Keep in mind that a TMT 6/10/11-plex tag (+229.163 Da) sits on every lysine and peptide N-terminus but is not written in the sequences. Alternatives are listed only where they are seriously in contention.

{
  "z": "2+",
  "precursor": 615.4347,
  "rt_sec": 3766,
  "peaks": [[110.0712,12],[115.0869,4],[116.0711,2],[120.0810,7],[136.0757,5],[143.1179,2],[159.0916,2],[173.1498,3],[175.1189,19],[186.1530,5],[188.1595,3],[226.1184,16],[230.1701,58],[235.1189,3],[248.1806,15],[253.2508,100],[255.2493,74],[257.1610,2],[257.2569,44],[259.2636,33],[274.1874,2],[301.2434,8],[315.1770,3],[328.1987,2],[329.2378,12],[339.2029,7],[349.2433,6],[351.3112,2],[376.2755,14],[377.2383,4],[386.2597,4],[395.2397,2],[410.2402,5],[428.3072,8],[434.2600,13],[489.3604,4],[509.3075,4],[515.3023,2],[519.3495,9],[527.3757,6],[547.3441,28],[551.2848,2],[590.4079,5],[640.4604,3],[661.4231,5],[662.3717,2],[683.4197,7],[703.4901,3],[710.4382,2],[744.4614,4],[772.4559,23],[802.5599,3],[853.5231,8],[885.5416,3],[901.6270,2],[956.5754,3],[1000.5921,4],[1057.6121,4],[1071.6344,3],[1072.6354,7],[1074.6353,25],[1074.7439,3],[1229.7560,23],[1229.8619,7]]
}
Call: VVVLTLK
Confidence: 0.90
Modified residues: only the fixed ones
Mass error: +2.0 ppm
Backbone bonds with an ion: 6 of 6
Interpreted peaks: 230.1701 is intact tag, 301.2434 is a1, 329.2378 is b1, 376.2755 is y1, 428.3072 is b2, 489.3604 is y2, 527.3757 is b3, 590.4079 is y3, 640.4604 is b4, 703.4901 is y4, 802.5599 is y5, 901.6270 is y6, 1229.8619 is precursor
Looks chimeric with: FGLPQIAVR [z=2] - 175.1189 is y1, 274.1874 is y2, 434.2600 is b2, 547.3441 is b3, 683.4197 is y6, 772.4559 is b5, 853.5231 is y8, 885.5416 is b6, 956.5754 is b7

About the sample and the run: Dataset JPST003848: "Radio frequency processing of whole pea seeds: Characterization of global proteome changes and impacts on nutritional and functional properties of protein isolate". In terms of species, the sample is from Lathyrus oleraceus subsp. oleraceus. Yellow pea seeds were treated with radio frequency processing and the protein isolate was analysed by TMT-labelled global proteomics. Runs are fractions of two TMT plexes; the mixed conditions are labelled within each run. The sample: material: seed protein isolate. Digested with trypsin. MS/MS acquired on Q Exactive.